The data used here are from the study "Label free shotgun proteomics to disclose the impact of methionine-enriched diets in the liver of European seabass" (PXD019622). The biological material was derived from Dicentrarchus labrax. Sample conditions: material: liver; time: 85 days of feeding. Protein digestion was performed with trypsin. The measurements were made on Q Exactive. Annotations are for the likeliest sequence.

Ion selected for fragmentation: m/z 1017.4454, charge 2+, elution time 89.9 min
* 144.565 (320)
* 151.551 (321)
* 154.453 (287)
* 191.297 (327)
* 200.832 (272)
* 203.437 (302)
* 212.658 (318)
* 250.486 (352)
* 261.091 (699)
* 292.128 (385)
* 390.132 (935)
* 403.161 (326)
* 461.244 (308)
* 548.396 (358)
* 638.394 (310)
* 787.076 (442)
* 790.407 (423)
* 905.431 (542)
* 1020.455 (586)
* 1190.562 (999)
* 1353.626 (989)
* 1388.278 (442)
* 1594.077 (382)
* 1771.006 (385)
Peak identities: 790.407 [y7] | 905.431 [y8] | 1020.455 [y9] | 1190.562 [y11] | 1353.626 [y12] | 261.091 [b2] | 390.132 [b3] | 292.128 [int YQ]
Sequences that fit:
- MEEYQYGLDDSSLNDVR: 90%
Mods: none; From protein: Vitelline membrane outer layer protein 1 homolog (LOC127367646, A0A8C4E147); Protein positions: 185-201